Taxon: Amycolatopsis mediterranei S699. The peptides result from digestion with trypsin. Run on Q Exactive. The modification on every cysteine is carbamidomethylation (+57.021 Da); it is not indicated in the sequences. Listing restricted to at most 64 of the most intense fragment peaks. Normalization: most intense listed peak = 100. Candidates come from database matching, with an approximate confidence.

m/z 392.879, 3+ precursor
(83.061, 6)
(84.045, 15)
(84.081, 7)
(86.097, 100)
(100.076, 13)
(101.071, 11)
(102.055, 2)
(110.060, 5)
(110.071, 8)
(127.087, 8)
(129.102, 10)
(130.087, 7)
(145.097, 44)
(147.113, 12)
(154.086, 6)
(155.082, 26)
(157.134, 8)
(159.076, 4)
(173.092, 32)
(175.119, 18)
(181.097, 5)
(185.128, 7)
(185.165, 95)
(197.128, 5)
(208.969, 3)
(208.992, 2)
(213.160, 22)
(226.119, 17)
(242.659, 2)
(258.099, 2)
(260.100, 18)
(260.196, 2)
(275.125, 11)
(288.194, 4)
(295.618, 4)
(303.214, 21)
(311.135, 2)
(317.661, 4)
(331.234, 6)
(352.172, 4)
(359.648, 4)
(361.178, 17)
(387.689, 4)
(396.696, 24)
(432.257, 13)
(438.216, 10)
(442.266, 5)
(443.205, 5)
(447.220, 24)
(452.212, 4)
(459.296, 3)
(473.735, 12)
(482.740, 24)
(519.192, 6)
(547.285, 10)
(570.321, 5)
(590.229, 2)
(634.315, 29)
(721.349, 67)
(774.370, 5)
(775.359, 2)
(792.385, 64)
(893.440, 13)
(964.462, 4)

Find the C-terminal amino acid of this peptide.
Arginine, written R.

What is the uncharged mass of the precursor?
1175.615 Da. Working: subtract the proton mass 1.00728 from the m/z, then multiply by 3.

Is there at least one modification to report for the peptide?
No, none to report.

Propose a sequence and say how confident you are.
VIATASSDEKR
Probability: 0.99

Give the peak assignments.
84.045 → imm(E-H2O)
84.081 → imm(K-NH3)
86.097 → imm(L/I)
102.055 → imm(E)
145.097 → internal AT-CO
155.082 → internal AT-H2O
157.134 → internal IA-CO
159.076 → internal AS
173.092 → internal AT
175.119 → y(1)
185.128 → internal IA
185.165 → a(2)
213.160 → b(2)
303.214 → y(2)
317.661 → y(5)²⁺
352.172 → y(6)-H2O²⁺
361.178 → y(6)²⁺
387.689 → y(7)-H2O²⁺
396.696 → y(7)²⁺
432.257 → y(3)
438.216 → y(8)-H2O²⁺
447.220 → y(8)²⁺
473.735 → y(9)-H2O²⁺
482.740 → y(9)²⁺
547.285 → y(4)
634.315 → y(5)
721.349 → y(6)
774.370 → y(7)-H2O
775.359 → y(7)-NH3
792.385 → y(7)
893.440 → y(8)
964.462 → y(9)
Likely co-fragmented peptide: HHEDAQQALK (3+), giving y(1) 147.113, y(2) 260.196, b(2) 275.125, y(3) 331.234, y(4) 459.296, b(4) 519.192, b(5) 590.229